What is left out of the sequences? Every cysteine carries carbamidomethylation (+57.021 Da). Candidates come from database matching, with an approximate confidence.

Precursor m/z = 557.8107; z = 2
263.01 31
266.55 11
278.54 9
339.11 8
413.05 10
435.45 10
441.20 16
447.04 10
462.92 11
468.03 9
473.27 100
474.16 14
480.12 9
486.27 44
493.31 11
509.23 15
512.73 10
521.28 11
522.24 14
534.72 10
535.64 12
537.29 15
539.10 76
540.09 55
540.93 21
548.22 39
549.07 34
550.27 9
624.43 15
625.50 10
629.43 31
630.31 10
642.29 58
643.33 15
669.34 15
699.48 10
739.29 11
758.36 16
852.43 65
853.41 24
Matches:
  GVSIEGVPLPF 0.99
Calculated mass: 1113.6070 Da
Mass error: -0.1 ppm
Matched intensity: 45%
Bonds covered: 5 of 10
Species: Ceratopteris richardii
Fragment assignments:
ion	m/z
y4	473.27
b9	852.43
b7	642.29
b5	486.27
y2	263.01
y6	629.43
y7	758.36
b7 13C	643.33
y4 13C	474.16
b8	739.29
y6 13C	630.31
b4-H2O	339.11

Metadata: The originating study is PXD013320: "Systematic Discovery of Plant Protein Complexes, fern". organism=Ceratopteris richardii. Experimental condition: run type: fraction series; material: frond extract; extract: native extract, size exclusion chromatography. Peptides were produced with trypsin as the protease. The mass spectrometer used for acquisition was Orbitrap Fusion. MS2 resolution: low (0.5 m/z tolerance).